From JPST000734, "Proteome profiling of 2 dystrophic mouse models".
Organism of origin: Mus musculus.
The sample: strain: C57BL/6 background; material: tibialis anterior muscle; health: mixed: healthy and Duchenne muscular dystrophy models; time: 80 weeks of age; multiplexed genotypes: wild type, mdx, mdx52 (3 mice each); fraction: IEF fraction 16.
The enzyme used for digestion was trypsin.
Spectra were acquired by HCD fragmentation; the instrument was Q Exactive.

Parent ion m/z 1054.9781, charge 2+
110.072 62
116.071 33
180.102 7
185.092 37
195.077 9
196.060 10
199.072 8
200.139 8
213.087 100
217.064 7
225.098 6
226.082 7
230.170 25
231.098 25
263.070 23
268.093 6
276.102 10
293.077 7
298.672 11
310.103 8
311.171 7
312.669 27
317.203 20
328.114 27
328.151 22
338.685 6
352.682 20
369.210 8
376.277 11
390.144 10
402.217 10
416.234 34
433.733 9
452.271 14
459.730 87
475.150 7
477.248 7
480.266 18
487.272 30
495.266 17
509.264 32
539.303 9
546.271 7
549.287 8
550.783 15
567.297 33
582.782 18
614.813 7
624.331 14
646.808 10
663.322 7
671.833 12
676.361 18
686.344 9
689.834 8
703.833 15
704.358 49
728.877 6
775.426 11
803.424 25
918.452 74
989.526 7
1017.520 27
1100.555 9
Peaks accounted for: 116.071 y1 +P | 231.098 y2 +D | 328.151 y3 +P | 317.203 b1 +(tmt)-S | 480.266 b2 +Y | 567.297 b3 +S | 704.358 b4 +H | 803.424 b5 +V | 918.452 b6 +D | 1017.520 b7 +V | 582.782 b8++ +M(ox) | 646.808 b9++ +Q | 703.833 b10++ +N | 213.087 y2-H2O | 549.287 b3-H2O | 686.344 b4-H2O | 1100.555 b8-CH4SO | 452.271 a2 | 539.303 a3 | 676.361 a4 | 775.426 a5 | 989.526 a7 | 225.098 internal SH | 263.070 internal M(ox)D | 276.102 internal M(ox)Q | 328.114 internal DPD | 390.144 internal M(ox)QN | 475.150 internal M(ox)DPD | 110.072 immonium H | 230.170 cleaved tag
Interpretation: (tmt)-SYSHVDVM(ox)QNIM(ox)DPDP - 0.99
Modifications: a TMT 6/10/11-plex tag on the N-terminus, oxidation on M8 and oxidation on M12; Theoretical neutral mass: 2107.9393 Da; Error: +1.1 ppm; Intensity explained: 59%; Backbone bonds with an ion: 13 of 15; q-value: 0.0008; Protein: Malonyl-CoA-acyl carrier protein transacylase, mitochondrial (Mcat, Q8R3F5); Residues whose order the peaks leave open: I11-D13